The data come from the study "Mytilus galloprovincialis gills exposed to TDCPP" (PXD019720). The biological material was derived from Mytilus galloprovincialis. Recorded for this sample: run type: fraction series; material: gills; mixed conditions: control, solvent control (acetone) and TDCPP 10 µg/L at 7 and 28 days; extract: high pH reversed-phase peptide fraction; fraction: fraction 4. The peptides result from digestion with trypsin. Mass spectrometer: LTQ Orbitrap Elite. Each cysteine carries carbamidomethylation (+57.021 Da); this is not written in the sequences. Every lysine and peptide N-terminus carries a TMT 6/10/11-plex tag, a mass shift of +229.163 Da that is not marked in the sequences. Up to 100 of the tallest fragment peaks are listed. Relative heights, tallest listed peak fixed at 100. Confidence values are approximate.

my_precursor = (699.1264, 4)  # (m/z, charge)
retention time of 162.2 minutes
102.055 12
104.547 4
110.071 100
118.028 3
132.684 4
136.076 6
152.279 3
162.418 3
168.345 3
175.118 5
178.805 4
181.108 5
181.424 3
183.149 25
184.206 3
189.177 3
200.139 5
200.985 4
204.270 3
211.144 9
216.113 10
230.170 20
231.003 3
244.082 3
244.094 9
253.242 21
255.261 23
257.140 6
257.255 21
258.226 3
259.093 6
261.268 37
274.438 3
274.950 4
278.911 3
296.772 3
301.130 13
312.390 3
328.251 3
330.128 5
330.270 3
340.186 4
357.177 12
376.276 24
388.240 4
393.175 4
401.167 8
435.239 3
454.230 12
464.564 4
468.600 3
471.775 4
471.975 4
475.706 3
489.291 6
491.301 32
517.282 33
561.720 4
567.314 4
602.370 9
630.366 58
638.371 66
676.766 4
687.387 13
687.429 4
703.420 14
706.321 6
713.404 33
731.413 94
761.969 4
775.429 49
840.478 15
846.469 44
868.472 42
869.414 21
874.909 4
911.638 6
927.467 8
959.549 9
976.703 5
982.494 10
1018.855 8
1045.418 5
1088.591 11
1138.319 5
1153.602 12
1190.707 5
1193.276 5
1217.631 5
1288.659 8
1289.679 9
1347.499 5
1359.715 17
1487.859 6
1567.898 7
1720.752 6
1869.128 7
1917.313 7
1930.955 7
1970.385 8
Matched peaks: 376.28 -> y1 +K | 491.30 -> y2 +D | 638.37 -> y3 +F | 775.43 -> y4 +H | 846.47 -> y5 +A | 959.55 -> y6 +I | 1088.59 -> y7 +E | 1217.63 -> y8 +E | 1359.72 -> y10 +AA | 388.24 -> b2 +SA | 517.28 -> b3 +E | 630.37 -> b4 +L | 731.41 -> b5 +T | 868.47 -> b6 +H | 713.40 -> b5-H2O | 489.29 -> a3 | 602.37 -> a4 | 703.42 -> a5 | 840.48 -> a6 | 183.15 -> internal PI-CO | 211.14 -> internal PI | 244.09 -> internal EN | 259.09 -> internal EE | 330.13 -> internal AEE | 340.19 -> internal PIE | 357.18 -> internal IEN | 401.17 -> internal AAEE | 454.23 -> internal PIEN | 567.31 -> internal PIENI | 102.06 -> imm(E) | 110.07 -> imm(H) | 230.17 -> intact tag
Proposed peptide: SAELTHPIENIAAEEIAHFDK 99%
Formula: C119[13C]8H199N29[15N]2O39; Error: +0.5 ppm; Backbone bonds with an ion: 14 of 20; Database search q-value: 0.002